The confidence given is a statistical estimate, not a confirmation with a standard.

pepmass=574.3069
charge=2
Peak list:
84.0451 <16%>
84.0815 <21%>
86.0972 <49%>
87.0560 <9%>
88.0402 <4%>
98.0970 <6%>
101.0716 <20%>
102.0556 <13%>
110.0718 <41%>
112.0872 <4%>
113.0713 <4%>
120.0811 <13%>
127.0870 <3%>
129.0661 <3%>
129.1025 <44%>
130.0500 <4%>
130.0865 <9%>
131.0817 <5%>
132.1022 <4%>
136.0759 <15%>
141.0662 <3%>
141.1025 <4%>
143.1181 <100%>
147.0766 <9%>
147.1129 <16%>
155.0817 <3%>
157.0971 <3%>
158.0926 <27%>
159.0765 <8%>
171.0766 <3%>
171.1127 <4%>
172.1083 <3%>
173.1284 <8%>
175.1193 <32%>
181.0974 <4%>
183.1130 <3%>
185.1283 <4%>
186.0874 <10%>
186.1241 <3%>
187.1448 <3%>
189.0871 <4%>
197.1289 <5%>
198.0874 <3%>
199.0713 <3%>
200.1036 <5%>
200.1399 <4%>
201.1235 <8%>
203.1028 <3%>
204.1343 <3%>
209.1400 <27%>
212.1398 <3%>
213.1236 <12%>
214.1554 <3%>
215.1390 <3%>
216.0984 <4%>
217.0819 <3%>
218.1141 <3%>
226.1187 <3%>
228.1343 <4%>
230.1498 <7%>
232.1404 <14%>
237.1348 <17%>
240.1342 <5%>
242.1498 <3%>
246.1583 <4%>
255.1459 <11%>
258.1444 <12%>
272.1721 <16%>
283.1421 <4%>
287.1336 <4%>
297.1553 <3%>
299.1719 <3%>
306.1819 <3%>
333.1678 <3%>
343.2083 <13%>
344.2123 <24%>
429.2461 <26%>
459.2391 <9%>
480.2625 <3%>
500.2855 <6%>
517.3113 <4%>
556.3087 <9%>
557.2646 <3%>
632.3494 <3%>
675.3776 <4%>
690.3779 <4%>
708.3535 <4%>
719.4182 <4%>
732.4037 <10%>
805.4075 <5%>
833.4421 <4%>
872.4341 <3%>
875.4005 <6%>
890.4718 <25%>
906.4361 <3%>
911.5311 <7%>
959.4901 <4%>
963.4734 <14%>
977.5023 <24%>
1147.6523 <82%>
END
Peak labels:
86.0972,imm. L/I
112.0872,imm. R-NH3
143.1181,a1
158.0926,y1-NH3
171.1127,b1
175.1193,y1
198.0874,int(GTG-H2O)
200.1036,int(AGA)
216.0984,int(GTG)
230.1498,a2
240.1342,b2-H2O
258.1444,b2
287.1336,int(SAGA)
297.1553,b3-H2O
500.2855,y5-NH3
517.3113,y5
675.3776,y7
732.4037,y8
833.4421,y9
890.4718,y10
959.4901,y11-H2O
977.5023,y11
Potential peptides:
1) [Carbamidomethyl]-LSGTGSAGATIR	strong
Modifications: carbamidomethylation on the N-terminus | Theoretical neutral mass: 1146.5993 Da | Intensity explained: 32% | Bond coverage: 7 of 11 | Source protein: Phosphoglucomutase-1 (Pgm1, Q9D0F9) | Taxon: Mus musculus | Measured neutral mass: 1146.599 Da | Stretches of unproven order: S6-A7, G8-I11

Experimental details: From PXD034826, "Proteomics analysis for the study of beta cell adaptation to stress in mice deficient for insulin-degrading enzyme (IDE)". Sample species: Mus musculus. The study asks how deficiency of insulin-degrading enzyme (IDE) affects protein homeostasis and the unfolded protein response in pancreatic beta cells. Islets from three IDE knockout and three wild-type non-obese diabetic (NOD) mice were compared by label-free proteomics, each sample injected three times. Sample conditions: strain: NOD; material: pancreatic islets. Cleavage enzyme: trypsin. What were the spectra measured on? timsTOF. Fragments with a clear isotope pattern were recalculated as singly charged ions.